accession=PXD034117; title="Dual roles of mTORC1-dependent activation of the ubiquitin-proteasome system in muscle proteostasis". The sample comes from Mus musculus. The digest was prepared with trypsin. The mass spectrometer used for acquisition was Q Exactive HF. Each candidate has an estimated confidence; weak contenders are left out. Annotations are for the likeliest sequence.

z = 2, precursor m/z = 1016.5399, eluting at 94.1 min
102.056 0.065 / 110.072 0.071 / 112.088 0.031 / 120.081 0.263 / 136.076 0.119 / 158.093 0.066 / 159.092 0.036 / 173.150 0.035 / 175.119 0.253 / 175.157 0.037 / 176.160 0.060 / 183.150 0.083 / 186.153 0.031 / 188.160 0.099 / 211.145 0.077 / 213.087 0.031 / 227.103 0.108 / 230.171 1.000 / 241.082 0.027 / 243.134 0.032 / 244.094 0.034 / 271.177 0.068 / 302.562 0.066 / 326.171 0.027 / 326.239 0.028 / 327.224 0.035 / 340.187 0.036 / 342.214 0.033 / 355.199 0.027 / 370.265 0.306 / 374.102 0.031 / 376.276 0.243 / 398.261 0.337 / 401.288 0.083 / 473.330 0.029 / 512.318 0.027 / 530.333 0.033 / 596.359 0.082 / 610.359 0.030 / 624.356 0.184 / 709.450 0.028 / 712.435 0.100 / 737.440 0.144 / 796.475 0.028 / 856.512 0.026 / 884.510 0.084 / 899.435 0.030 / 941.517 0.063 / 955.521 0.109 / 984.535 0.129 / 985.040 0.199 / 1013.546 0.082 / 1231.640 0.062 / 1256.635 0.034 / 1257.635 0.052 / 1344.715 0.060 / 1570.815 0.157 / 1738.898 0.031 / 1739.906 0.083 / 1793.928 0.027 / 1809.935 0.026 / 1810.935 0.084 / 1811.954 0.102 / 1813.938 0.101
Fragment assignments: 175.12 (y1) | 401.29 (y3) | 530.33 (y4) | 327.22 (b1) | 398.26 (b2) | 624.36 (b4) | 737.44 (b5) | 884.51 (b6) | 1013.55 (b7) | 1256.64 (b9) | 158.09 (y1-NH3) | 271.18 (y2-NH3) | 512.32 (y4-H2O) | 712.44 (y6-CH4SO) | 955.52 (y8-CH4SO) | 1231.64 (y10-CH4SO) | 1344.72 (y11-CH4SO) | 1570.82 (y13-CH4SO) | 370.27 (a2) | 596.36 (a4) | 709.45 (a5) | 856.51 (a6) | 984.54 (precursor-CH4SO^2) | 340.19 (int(PEI)) | 102.06 (imm E) | 112.09 (imm R-NH3) | 120.08 (imm F) | 230.17 (intact tag) | 985.04 (precursor-CH4SO^2 iso1) | 1257.64 (b9 iso1)
Interpretation: [+229.1629]-PAPEIFENEVM[+15.9949]ELLR
P(correct): 0.99
Modifications: a TMT 6/10/11-plex tag on the N-terminus and oxidation on M11 | Elemental formula: C88[13C]4H147N20[15N]O28S | Theoretical neutral mass: 2031.0550 Da | Share of listed intensity explained: 68% | Bond coverage: 10 of 14 | Protein: Succinate dehydrogenase assembly factor 2, mitochondrial (Sdhaf2, Q8C6I2) | Measured neutral mass: 2031.065 Da | Residues the ladder does not order: P3-E4, N8-E9, V10-M11